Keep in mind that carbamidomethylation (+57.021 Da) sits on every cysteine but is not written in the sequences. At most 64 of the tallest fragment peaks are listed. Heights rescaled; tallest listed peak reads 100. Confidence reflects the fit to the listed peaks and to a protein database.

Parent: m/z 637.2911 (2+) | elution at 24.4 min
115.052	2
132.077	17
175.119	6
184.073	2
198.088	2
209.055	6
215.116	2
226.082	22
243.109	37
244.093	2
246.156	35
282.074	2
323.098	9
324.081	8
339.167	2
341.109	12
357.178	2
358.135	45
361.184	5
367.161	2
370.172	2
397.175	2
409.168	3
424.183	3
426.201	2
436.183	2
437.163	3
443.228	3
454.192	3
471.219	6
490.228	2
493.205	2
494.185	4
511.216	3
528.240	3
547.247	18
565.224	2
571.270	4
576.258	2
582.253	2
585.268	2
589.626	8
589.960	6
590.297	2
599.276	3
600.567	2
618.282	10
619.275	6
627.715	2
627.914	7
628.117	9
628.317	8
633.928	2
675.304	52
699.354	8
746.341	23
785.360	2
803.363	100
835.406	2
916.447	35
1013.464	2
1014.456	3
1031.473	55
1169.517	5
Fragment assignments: 803.363 [y9], 1031.473 [y11], 675.304 [y7], 358.135 [b3], 243.109 [b2], 916.447 [y10], 246.156 [y2], 746.341 [y8], 226.082 [b2-NH3], 547.247 [y5], 341.109 [b3-NH3], 618.282 [y6], 471.219 [b4], 175.119 [y1], 361.184 [y3], 571.270 [y12-H2O(2+)], 528.240 [b5], 443.228 [a4], 454.192 [b4-NH3], 511.216 [b5-NH3], 599.276 [b6], 1014.456 [y11-NH3], 1013.464 [y11-H2O], 490.228 [y4], 244.093 [int. QD], 215.116 [a2], 357.178 [int. QDL], 785.360 [y9-H2O], 582.253 [b6-NH3]
First choice: NQDLGAGAGEDAR
Chance of being right: 99%
Theoretical neutral mass: 1272.5695 Da
Matched intensity: 77%
Bonds covered: 11 of 12
From protein: Kallikrein-5 (KLK5, Q9Y337)
Residues: 47-59
Species: Homo sapiens
Neutral mass: 1272.568 Da
Stretches of unproven order: N1-Q2

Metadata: The sample under study is from Homo sapiens. Fragmentation: HCD.